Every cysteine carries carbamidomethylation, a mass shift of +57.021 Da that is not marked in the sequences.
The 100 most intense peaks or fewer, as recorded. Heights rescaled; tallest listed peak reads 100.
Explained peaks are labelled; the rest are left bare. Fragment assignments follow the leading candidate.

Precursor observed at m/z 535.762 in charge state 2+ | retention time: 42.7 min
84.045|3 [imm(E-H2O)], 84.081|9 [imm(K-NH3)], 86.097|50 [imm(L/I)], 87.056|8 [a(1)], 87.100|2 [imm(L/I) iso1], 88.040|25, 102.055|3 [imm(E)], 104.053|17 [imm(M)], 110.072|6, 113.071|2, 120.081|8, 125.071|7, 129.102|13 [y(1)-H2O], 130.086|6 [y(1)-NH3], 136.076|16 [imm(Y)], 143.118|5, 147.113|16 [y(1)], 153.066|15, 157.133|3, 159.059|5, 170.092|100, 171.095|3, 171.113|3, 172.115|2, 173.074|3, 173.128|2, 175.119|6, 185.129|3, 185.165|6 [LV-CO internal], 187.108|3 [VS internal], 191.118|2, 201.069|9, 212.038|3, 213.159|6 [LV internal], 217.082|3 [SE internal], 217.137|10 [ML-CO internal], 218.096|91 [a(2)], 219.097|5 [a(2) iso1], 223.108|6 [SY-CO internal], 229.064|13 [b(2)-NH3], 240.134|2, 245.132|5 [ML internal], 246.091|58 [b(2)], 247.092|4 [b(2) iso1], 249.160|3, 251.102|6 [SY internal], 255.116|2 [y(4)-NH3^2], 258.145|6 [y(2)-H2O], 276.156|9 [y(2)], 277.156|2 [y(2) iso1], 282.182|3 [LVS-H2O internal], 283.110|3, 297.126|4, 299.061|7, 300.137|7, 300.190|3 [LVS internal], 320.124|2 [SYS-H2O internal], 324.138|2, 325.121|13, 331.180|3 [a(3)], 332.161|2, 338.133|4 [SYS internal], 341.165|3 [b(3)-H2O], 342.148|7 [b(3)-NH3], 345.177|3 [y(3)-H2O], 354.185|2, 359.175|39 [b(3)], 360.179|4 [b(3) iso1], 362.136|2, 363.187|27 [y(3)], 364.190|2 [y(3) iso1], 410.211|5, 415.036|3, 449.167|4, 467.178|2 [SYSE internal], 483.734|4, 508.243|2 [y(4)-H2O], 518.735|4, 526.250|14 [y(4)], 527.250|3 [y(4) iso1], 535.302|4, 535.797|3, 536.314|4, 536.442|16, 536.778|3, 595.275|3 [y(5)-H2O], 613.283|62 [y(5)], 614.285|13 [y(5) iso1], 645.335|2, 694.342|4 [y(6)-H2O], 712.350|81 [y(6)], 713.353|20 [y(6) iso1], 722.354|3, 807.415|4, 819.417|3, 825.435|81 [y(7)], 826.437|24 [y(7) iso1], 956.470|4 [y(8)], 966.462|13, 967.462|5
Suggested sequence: NMLVSYSEK (prob. 99%)
Mods: none
Formula: C46H75N11O16S
Monoisotopic mass: 1069.5114 Da
Intensity explained: 70%
Bond coverage: 8 of 8
Stretches of unproven order: none

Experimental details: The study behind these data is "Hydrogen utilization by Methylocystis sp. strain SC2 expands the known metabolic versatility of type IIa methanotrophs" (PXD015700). Biological source: Methylocystis hydrogenophila. Recorded for this sample: strain: SC2; material: cells. Protease for the digest: trypsin. The instrument used was Q Exactive.